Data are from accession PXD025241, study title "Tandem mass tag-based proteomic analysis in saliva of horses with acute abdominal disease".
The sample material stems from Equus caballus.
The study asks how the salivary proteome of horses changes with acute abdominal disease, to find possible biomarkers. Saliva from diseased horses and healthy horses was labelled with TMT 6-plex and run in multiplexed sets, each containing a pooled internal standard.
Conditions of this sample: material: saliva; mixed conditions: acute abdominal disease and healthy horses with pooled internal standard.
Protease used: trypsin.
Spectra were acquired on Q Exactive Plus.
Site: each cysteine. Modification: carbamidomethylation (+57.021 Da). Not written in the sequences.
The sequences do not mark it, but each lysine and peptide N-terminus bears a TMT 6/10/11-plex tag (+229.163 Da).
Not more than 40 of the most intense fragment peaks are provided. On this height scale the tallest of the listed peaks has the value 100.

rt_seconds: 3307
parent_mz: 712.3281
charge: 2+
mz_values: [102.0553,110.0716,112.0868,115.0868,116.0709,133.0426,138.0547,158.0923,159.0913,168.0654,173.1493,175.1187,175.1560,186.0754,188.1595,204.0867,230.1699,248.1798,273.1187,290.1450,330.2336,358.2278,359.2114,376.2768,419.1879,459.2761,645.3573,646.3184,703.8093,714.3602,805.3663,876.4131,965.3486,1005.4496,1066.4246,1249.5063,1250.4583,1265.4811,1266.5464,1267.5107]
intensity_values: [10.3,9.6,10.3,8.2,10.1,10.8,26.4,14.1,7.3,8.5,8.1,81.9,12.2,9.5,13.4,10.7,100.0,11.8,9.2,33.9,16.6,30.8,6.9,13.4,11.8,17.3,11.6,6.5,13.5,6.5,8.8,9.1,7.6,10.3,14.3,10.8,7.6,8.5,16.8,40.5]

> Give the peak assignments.
175.12 [y1], 290.15 [y2], 419.19 [y3], 1066.42 [y8], 358.23 [b1], 459.28 [b2], 645.36 [b3], 876.41 [b5], 158.09 [y1-NH3], 273.12 [y2-NH3], 330.23 [a1], 703.81 [p-NH3^2], 102.06 [E immonium], 112.09 [R-NH3 immonium], 133.04 [C(cam) immonium], 159.09 [W immonium], 230.17 [whole tag]

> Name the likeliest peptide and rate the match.
1) QTWCAEEDR (0.99)

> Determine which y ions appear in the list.
y1, y2, y3 and y8.

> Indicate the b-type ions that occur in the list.
b1, b2, b3 and b5.

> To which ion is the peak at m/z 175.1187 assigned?
The annotation at m/z 175.1187 is y1, which stands for the last residue (R), charge 1+.